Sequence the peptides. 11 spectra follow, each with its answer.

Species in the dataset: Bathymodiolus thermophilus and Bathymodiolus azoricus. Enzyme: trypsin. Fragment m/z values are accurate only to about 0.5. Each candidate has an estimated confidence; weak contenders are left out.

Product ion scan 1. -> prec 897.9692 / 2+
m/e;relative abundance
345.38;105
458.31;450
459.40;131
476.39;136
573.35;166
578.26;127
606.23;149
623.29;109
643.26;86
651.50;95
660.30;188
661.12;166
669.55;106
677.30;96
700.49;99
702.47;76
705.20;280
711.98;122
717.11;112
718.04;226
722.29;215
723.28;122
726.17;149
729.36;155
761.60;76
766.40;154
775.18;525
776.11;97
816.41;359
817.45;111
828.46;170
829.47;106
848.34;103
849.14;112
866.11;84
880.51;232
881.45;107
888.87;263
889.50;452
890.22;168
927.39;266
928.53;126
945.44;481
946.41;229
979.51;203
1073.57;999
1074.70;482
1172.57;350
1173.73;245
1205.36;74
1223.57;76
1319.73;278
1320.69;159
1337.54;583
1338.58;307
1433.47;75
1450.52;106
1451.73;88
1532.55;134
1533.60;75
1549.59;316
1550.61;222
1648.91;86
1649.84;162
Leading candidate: VFNDFVKENEDLVVK [near certain, 99%]
Modified residues: none; Formula: C82H127N19O26; Precursor mass error: +2.2 ppm
Peak identities: 458.31 is y4, 459.40 is y4 13C, 573.35 is y5, 606.23 is b5-NH3, 623.29 is b5, 651.50 is y11-H2O^2, 660.30 is y11^2 or b11-H2O^2, 702.47 is y6, 705.20 is b6-NH3, 718.04 is y12^2, 722.29 is b6, 723.28 is b6 13C, 775.18 is y13^2 or b13^2, 816.41 is y7, 817.45 is y7 13C, 848.34 is y14^2, 888.87 is precursor-H2O^2, 927.39 is y8-H2O, 928.53 is y8-H2O 13C, 945.44 is y8, 946.41 is y8 13C, 979.51 is b8, 1073.57 is y9, 1074.70 is y9 13C, 1172.57 is y10, 1173.73 is y10 13C, 1205.36 is b10-NH3, 1319.73 is y11, 1320.69 is y11 13C, 1337.54 is b11, 1338.58 is b11 13C, 1433.47 is b12-NH3, 1450.52 is b12, 1549.59 is b13, 1550.61 is b13 13C, 1648.91 is b14

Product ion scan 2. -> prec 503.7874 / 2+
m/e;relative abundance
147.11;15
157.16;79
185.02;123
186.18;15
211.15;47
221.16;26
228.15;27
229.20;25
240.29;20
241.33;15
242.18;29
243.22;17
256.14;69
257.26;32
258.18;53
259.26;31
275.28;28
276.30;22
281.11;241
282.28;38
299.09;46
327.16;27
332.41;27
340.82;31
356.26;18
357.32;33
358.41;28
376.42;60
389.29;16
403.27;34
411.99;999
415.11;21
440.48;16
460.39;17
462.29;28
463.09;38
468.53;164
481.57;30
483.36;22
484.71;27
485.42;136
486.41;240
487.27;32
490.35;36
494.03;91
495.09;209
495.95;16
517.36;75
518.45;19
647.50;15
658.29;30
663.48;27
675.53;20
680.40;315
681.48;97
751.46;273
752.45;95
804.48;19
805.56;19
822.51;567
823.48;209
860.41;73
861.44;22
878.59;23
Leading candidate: ALAAYNAGKK [near certain, 99%]
Modified residues: none; Formula: C45H75N13O13; Precursor mass error: -0.5 ppm
Peak identities: 147.11 is y1, 157.16 is a2, 185.02 is b2, 228.15 is a3, 256.14 is b3, 258.18 is y2-NH3, 275.28 is y2, 327.16 is b4, 332.41 is y3, 340.82 is y6^2, 403.27 is y4, 411.99 is y8^2, 462.29 is a5, 468.53 is y9^2, 490.35 is b5, 495.09 is precursor-H2O^2, 517.36 is y5, 518.45 is y5 13C, 658.29 is b7-NH3, 663.48 is y6-NH3, 675.53 is b7, 680.40 is y6, 681.48 is y6 13C, 751.46 is y7, 752.45 is y7 13C, 822.51 is y8, 823.48 is y8 13C, 860.41 is b9, 861.44 is b9 13C

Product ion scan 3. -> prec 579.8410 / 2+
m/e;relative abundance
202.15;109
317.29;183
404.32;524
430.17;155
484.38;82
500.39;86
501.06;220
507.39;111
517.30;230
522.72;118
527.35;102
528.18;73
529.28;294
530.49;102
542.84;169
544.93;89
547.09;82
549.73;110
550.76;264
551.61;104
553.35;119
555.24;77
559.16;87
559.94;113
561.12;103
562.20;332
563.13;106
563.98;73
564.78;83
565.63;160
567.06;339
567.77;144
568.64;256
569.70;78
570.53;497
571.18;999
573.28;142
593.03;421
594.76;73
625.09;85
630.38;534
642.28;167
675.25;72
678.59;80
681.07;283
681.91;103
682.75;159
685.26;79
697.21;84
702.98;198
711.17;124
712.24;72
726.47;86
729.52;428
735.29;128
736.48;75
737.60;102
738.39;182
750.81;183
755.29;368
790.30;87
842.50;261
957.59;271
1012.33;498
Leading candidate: NSDLVLLSAVK [near certain, 99%]
Modified residues: none; Formula: C51H91N13O17; Precursor mass error: +1.6 ppm
Peak identities: 202.15 is b2, 317.29 is y3, 404.32 is y4, 430.17 is b4, 517.30 is y5, 529.28 is b5, 571.18 is precursor-H2O^2, 630.38 is y6, 642.28 is b6, 729.52 is y7, 738.39 is b7-NH3, 755.29 is b7, 842.50 is b8 or y8, 957.59 is y9, 1012.33 is b10

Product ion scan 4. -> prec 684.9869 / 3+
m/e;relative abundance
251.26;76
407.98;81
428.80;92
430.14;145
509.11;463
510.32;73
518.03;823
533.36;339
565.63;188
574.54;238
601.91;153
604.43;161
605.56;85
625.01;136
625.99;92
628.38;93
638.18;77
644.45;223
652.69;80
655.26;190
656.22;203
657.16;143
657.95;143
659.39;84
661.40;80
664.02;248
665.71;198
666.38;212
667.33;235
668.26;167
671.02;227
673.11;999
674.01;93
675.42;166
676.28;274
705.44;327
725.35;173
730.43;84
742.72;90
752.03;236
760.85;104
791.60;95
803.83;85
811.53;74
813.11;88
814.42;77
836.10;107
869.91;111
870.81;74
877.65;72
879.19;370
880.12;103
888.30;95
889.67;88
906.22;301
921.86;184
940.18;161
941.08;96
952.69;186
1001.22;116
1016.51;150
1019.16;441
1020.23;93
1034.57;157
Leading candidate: MFETFSYLPTMTAEQTR [near certain, 99%]
Modified residues: none; Formula: C91H137N21O29S2; Precursor mass error: +2.7 ppm
Peak identities: 407.98 is b3, 509.11 is b4, 518.03 is y9^2, 533.36 is y4, 574.54 is y10^2, 604.43 is y5, 605.56 is y5 13C, 638.18 is b5-H2O, 656.22 is b5, 705.44 is y6, 725.35 is b12^2 or b6-H2O, 760.85 is b13^2, 814.42 is y14-H2O^2, 888.30 is b7-H2O or y15^2, 889.67 is b15^2, 906.22 is b7, 940.18 is b16^2, 1019.16 is b8, 1020.23 is b8 13C, 1034.57 is y9

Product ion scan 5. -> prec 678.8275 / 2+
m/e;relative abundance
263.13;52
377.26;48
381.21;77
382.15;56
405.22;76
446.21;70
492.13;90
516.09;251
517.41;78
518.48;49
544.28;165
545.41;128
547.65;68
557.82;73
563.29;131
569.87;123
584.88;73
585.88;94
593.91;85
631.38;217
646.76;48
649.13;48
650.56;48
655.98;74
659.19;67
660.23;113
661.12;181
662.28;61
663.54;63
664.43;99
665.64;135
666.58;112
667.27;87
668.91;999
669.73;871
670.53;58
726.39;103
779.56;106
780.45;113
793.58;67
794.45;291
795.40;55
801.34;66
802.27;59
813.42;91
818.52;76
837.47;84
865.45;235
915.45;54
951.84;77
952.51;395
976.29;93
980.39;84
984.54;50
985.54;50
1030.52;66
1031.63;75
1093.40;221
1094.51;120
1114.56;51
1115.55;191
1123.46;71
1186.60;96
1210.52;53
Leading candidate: GLAYSAYSYFSK [near certain, 99%]
Modified residues: none; Formula: C65H89N13O19; Precursor mass error: +0.5 ppm
Peak identities: 377.26 is a4, 381.21 is y3, 405.22 is b4, 544.28 is y4, 563.29 is b6, 593.91 is y10^2, 631.38 is y5, 650.56 is y11^2, 726.39 is b7, 794.45 is y6, 813.42 is b8, 865.45 is y7, 952.51 is y8, 1115.55 is y9, 1123.46 is b10, 1186.60 is y10, 1210.52 is b11

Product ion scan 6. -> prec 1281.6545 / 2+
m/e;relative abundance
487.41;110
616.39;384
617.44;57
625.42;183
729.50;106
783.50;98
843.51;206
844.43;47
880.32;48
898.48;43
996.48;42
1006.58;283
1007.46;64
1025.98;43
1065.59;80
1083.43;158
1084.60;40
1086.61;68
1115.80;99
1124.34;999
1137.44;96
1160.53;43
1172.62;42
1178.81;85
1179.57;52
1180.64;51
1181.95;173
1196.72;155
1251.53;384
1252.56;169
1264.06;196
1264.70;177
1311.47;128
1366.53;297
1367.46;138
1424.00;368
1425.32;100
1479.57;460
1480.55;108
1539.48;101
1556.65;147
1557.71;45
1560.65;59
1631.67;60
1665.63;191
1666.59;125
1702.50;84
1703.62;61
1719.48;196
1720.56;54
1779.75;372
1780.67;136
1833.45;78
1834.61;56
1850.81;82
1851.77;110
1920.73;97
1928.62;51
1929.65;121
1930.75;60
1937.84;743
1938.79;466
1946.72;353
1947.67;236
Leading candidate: SLDPVISANWLDNMYNIEILNK [near certain, 99%]
Modified residues: none; Formula: C115H180N28O36S; Precursor mass error: +4.2 ppm
Peak identities: 487.41 is y4, 616.39 is y5, 617.44 is y5 13C, 625.42 is b6, 729.50 is y6, 783.50 is b8, 843.51 is y7, 844.43 is y7 13C, 880.32 is b9-NH3, 1006.58 is y8, 1007.46 is y8 13C, 1025.98 is y17^2, 1065.59 is b10-H2O, 1083.43 is b10, 1084.60 is b10 13C, 1124.34 is y19^2, 1137.44 is y9, 1172.62 is y20-H2O^2, 1181.95 is y20^2, 1196.72 is b11, 1251.53 is y10, 1252.56 is y10 13C, 1311.47 is b12, 1366.53 is y11, 1367.46 is y11 13C, 1479.57 is y12, 1480.55 is y12 13C, 1539.48 is b14-NH3, 1556.65 is b14, 1557.71 is b14 13C, 1665.63 is y13, 1666.59 is y13 13C, 1719.48 is b15, 1720.56 is b15 13C, 1779.75 is y14, 1780.67 is y14 13C, 1850.81 is y15, 1851.77 is y15 13C, 1920.73 is y16-NH3, 1937.84 is y16, 1938.79 is y16 13C, 1946.72 is b17, 1947.67 is b17 13C

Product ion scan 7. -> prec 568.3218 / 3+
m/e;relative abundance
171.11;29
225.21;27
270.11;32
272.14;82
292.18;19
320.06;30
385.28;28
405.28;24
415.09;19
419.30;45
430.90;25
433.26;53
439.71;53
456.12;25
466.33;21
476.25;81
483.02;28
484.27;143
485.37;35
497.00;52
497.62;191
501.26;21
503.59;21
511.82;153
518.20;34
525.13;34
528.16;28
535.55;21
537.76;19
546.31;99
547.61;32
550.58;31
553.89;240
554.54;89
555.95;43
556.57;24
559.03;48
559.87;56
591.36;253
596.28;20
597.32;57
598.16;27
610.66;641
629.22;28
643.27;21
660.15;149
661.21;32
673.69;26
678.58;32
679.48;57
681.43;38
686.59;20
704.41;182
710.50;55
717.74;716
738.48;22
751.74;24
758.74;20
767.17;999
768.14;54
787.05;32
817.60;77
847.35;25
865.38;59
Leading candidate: GLVDVIIDEPLGGIHR [very likely, 90%]
Modified residues: none; Formula: C76H127N21O23; Precursor mass error: +1.3 ppm
Peak identities: 171.11 is b2, 385.28 is b4, 439.71 is y8^2, 484.27 is b5, 485.37 is b5 13C, 497.62 is y9^2, 511.82 is y14^3, 553.89 is y10^2, 597.32 is b6, 598.16 is b6 13C, 610.66 is y11^2, 660.15 is y12^2, 710.50 is b7, 717.74 is y13^2, 767.17 is y14^2

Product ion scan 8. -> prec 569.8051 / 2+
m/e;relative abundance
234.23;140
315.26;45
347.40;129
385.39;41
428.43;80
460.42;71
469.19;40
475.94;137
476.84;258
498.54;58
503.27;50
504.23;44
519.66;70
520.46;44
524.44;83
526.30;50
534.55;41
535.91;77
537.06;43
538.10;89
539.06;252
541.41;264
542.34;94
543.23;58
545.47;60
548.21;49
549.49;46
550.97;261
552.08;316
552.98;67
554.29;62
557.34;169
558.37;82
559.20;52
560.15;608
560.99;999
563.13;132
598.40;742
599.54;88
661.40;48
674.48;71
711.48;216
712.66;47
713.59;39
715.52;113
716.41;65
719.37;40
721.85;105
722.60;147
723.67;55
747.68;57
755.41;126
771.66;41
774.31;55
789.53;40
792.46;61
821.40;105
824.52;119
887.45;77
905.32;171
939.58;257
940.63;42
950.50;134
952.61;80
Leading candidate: TSEM[Oxidation]TLLISK [near certain, 99%]
Modified residues: oxidation on M4; Formula: C48H87N11O18S; Precursor mass error: +0.5 ppm
Peak identities: 234.23 is y2, 347.40 is y3, 460.42 is y4, 475.94 is y8^2, 548.21 is b5-H2O, 560.99 is precursor-H2O^2, 661.40 is b6-H2O, 674.48 is y6, 774.31 is b7-H2O, 792.46 is b7, 821.40 is y7, 887.45 is b8-H2O, 905.32 is b8, 950.50 is y8

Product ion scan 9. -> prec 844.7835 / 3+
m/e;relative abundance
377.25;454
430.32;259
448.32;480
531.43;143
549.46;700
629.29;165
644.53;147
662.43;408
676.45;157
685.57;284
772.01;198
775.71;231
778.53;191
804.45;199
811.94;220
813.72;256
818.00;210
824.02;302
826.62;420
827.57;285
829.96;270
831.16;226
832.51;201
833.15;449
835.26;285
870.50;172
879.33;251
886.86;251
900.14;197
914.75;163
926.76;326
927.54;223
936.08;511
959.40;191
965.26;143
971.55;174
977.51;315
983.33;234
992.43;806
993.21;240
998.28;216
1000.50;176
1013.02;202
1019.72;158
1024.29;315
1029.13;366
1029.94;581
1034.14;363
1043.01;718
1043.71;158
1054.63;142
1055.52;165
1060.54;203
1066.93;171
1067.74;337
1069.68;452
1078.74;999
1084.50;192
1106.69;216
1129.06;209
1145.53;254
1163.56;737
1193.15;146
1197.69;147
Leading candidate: LKDDEIVSAIITAGEDSILTATEK [near certain, 99%]
Modified residues: none; Formula: C109H186N26O42; Precursor mass error: +2.7 ppm
Peak identities: 377.25 is y3, 430.32 is y4-H2O, 448.32 is y4, 549.46 is y5, 662.43 is y6, 676.45 is b13-H2O^2, 685.57 is b13^2, 778.53 is b15^2, 870.50 is b17-H2O^2, 936.08 is b18^2, 971.55 is b9, 977.51 is y9, 992.43 is b19^2, 1034.14 is b20-H2O^2, 1043.01 is b20^2, 1069.68 is b21-H2O^2, 1078.74 is b21^2, 1106.69 is y10, 1129.06 is b22^2, 1163.56 is y11, 1197.69 is b11

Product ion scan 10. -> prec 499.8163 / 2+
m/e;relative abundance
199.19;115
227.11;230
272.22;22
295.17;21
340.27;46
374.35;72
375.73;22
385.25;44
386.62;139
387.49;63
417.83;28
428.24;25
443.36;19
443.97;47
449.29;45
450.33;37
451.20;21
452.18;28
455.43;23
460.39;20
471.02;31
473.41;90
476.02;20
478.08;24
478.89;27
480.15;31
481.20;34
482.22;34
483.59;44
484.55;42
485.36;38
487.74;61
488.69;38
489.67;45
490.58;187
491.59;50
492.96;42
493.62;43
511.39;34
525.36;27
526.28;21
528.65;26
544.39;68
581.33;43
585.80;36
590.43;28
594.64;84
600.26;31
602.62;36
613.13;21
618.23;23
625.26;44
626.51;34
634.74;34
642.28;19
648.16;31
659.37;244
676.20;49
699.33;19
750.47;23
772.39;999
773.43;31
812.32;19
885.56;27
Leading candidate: LLLDAVNLK [near certain, 99%]
Modified residues: none; Formula: C46H83N11O13; Precursor mass error: +0.9 ppm
Peak identities: 199.19 is a2, 227.11 is b2, 340.27 is b3, 374.35 is y3, 386.62 is y7^2, 473.41 is y4, 490.58 is precursor-H2O^2, 544.39 is y5, 625.26 is b6, 659.37 is y6, 772.39 is y7, 773.43 is y7 13C, 885.56 is y8

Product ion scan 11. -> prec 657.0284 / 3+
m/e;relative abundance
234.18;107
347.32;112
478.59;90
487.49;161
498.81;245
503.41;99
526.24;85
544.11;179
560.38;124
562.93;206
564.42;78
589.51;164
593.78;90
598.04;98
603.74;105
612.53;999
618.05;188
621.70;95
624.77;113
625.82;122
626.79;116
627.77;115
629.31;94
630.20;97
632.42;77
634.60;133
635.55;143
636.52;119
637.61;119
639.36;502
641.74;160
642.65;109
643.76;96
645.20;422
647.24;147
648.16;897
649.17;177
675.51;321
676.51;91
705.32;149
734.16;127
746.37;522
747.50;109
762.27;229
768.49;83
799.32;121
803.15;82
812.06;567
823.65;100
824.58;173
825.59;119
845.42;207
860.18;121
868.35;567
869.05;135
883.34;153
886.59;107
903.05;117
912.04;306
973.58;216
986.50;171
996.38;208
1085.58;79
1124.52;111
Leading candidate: VVANGSNQIIQVADGGVLSK [near certain, 99%]
Modified residues: none; Formula: C84H145N25O29; Precursor mass error: -0.3 ppm
Peak identities: 234.18 is y2, 347.32 is y3, 487.49 is y10^2, 498.81 is b10^2, 503.41 is y5, 544.11 is y11^2, 560.38 is y6, 562.93 is b11^2, 612.53 is b12^2, 648.16 is b13^2, 675.51 is y7, 676.51 is y7 13C, 705.32 is b14^2, 734.16 is b15^2, 746.37 is y8, 747.50 is y8 13C, 762.27 is b16^2, 812.06 is b17^2, 845.42 is y9, 868.35 is b18^2, 883.34 is b9, 903.05 is b19-H2O^2, 912.04 is b19^2, 973.58 is y10, 996.38 is b10, 1124.52 is b11